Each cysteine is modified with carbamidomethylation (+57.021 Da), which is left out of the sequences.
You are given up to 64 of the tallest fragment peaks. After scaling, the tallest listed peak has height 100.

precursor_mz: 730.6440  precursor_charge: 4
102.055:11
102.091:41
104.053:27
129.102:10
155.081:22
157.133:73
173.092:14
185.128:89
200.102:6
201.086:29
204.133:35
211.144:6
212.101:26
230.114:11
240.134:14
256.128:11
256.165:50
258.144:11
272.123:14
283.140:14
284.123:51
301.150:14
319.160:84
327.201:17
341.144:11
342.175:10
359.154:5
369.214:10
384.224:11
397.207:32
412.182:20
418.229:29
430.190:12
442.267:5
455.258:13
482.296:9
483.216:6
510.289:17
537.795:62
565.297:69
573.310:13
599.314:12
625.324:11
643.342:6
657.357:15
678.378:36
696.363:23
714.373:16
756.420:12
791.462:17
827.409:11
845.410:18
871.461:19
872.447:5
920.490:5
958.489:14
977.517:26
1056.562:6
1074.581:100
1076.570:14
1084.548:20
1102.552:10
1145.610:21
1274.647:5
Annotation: 204.133 (y2 +GK); 319.160 (y3 +N[+0.9840]); 418.229 (y4 +V); 565.297 (y5 +F); 678.378 (y6 +I); 791.462 (y7 +L); 977.517 (y9 +GE); 1074.581 (y10 +P); 537.795 (y10(2+)); 185.128 (b2 +AL); 256.165 (b3 +A); 327.201 (b4 +A); 384.224 (b5 +G); 455.258 (b6 +A); 643.342 (b8 +ST); 714.373 (b9 +A); 845.410 (b10 +M); 958.489 (b11 +L); 1102.552 (b13 +GS); 129.102 (y1-H2O); 301.150 (y3-H2O); 1056.562 (y10-H2O); 625.324 (b8-H2O); 696.363 (b9-H2O); 827.409 (b10-H2O); 1084.548 (b13-H2O); 157.133 (a2); 155.081 (internal PG); 173.092 (internal TA); 200.102 (internal AAG); 201.086 (internal AE); 212.101 (internal AGT-H2O); 230.114 (internal AGT); 240.134 (internal LGS-H2O); 258.144 (internal LGS); 272.123 (internal VN[+0.9840]G); 284.123 (internal PGE); 359.154 (internal GTAE); 397.207 (internal PGEL); 510.289 (internal PGELI); 657.357 (internal PGELIF); 102.055 (Imm-E); 104.053 (Imm-M)
Peptide: ALAAGASTAMLGSLLAGTAESPGELIFVN[+0.9840]GK at M+1
Chance of being right: 90%
Mods: deamidation on N29 | Molecular formula: C128H212N32O43S | Monoisotopic mass: 2917.5107 Da | Intensity explained: 82% | Bonds covered: 18 of 30 | Observed mass: 2918.547 Da (M+1 peak) | Residues whose order the peaks leave open: A1-L2, S7-T8, G12-S13, L14-S21, G23-E24, G30-K31

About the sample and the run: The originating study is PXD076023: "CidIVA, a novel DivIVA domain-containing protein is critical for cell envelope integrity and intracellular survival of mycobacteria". Recorded for this sample: organism: Mycobacterium smegmatis; material: cell lysate immunoprecipitate; treatment: anti-FLAG pull-down; time: 12 h growth. Digested with trypsin. Instrument: orbitrap; fragmentation: HCD.